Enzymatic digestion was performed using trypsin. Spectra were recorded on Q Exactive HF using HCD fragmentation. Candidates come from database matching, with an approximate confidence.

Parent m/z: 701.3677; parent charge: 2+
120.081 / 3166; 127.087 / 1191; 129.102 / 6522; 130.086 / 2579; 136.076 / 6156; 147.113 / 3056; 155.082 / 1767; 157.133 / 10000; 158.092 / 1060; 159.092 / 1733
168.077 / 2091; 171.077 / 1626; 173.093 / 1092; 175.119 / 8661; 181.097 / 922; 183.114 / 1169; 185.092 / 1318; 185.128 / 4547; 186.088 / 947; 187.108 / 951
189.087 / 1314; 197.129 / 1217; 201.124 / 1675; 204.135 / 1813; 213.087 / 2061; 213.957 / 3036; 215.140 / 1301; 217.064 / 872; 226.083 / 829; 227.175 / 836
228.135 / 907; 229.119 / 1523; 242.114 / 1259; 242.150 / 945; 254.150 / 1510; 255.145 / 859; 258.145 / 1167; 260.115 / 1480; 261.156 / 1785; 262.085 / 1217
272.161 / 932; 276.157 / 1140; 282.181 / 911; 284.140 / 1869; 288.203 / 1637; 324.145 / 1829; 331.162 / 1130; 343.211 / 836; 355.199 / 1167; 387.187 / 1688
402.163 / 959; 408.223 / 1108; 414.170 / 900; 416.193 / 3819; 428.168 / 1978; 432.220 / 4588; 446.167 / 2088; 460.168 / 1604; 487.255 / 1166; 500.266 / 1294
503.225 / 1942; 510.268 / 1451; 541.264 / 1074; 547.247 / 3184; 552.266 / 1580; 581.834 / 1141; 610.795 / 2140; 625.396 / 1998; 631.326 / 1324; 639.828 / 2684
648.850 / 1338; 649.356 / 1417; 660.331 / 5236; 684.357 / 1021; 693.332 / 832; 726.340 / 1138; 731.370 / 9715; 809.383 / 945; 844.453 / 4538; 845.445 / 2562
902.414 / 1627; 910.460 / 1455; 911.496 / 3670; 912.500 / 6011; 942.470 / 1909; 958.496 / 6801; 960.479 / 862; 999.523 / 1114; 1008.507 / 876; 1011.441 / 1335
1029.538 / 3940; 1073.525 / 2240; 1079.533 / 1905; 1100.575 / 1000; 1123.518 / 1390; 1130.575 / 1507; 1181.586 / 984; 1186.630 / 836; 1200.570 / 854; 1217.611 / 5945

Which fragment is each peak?
ion	m/z
y1	175.119
y4	432.220
y5	547.247
y6	660.331
y7	731.370
y8	844.453
y9	958.496
y10	1029.538
y11	1130.575
y12	1217.611
b2	185.128
b3	272.161
y1-NH3	158.092
b3-H2O	254.150
b4-H2O	355.199
b6-NH3	541.264
a2	157.133

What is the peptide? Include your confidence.
AISTANLALDAADR [0.99]

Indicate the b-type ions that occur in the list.
b2 and b3.

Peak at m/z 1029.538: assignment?
m/z: 1029.538 | Ion: y10 | Description: the last 10 residues (ANLALDAADR), charge 1+

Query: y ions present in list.
y1, y4, y5, y6, y7, y8, y9, y10, y11 and y12.